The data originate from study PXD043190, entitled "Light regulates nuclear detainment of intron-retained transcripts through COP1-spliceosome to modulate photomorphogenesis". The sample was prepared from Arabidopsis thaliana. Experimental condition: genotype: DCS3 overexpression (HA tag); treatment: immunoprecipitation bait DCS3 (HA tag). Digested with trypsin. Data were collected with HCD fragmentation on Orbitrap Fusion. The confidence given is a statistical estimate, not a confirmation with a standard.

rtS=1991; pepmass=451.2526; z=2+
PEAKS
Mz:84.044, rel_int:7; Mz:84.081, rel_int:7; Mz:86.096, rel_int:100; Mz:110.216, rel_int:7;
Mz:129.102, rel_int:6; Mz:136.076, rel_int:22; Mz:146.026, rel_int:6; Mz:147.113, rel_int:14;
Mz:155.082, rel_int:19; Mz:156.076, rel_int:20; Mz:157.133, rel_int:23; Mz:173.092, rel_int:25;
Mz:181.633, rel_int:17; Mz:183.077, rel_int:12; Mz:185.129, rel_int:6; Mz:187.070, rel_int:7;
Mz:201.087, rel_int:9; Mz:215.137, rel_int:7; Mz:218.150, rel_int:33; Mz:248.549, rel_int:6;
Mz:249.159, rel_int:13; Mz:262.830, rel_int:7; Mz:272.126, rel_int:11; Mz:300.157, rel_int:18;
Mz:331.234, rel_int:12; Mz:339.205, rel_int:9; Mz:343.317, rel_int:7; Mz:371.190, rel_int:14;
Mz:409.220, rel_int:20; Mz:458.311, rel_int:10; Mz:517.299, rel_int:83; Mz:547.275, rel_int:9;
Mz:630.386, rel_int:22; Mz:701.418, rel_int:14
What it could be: {"EAAIGEIAK": "98%"}
Mods: none
Calculated monoisotopic mass: 900.4916 Da
Cleavages seen: 6 of 8
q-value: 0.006
Neutral mass: 900.491 Da
Order taken from the database: E1-A2, G5-E6
Fragment ions:
147.113,y1
218.150,y2
331.234,y3
517.299,y5
630.386,y6
701.418,y7
201.087,b2
272.126,b3
129.102,y1-H2O
183.077,b2-H2O
173.092,a2
157.133,int. AI-CO
185.129,int. AI
187.070,int. GE
300.157,int. IGE
371.190,int. AIGE
84.044,imm. E-H2O
84.081,imm. K-NH3
86.096,imm. L/I